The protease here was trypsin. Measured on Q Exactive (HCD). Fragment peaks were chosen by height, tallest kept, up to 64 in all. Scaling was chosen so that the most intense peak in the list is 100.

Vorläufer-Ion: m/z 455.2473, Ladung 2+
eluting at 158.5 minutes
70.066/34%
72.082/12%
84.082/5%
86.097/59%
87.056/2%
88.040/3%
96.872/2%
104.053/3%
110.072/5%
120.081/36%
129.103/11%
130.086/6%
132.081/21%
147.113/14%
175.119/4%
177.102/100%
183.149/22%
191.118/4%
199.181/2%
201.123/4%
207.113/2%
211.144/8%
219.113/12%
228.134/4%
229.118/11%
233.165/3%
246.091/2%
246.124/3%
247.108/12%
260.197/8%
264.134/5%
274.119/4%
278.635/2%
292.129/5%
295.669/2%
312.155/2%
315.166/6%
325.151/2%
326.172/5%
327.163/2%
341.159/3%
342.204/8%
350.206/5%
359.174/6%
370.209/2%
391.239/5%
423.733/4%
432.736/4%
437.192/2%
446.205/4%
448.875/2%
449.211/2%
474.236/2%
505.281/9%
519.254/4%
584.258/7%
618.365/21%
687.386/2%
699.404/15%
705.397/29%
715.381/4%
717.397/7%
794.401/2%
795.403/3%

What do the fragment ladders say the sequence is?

The precursor at m/z 455.2473, charge 2+, has a neutral mass of 908.480 Da.

Here is the y series, read from the C-terminus and starting from water plus a proton (19.018):
y1 147.113: +128.095 = K
y2 260.197: +113.084 = L/I
y3 391.239: +131.042 = M
y4 505.281: +114.042 = N
y5 618.365: +113.084 = L/I
y6 705.397: +87.032 = S
From the final y ion to the full peptide (MH+): 204.09 = F with the terminal +57.02

The b-ion series, read from the N-terminus, with a start of 1.007 (one proton):
b2 292.129: +291.122 = tentatively Q + Y, order unknown
b4 519.254: +227.125 = tentatively A + R, or L/I + N, or Q + V, order unknown
From the final b ion to the whole peptide (MH+ minus water): 372.22 = a stretch that the mass alone does not identify

We match the spectrum to [+57.0215]-FSLNMLK, calculated mass 908.479 Da. The steps do not tell L from I, so the letters chosen there are not shown by the ladders.

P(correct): 85%
Fragment ions: a1 = 177.102, imm(L/I) = 86.097, imm(F) = 120.081, y6 = 705.397, y5 = 618.365, y1 = 147.113, y1-H2O = 129.103, y4 = 505.281, y2 = 260.197, y1-NH3 = 130.086, int. LNM = 359.174, int. SLN = 315.166, b2 = 292.129, imm(K-NH3) = 84.082, y3 = 391.239, a2 = 264.134, int. LN = 228.134, b2-H2O = 274.119, b4 = 519.254, int. SLNM = 446.205, int. SL = 201.123, imm(M) = 104.053, imm(N) = 87.056, y6-H2O = 687.386, int. NM = 246.091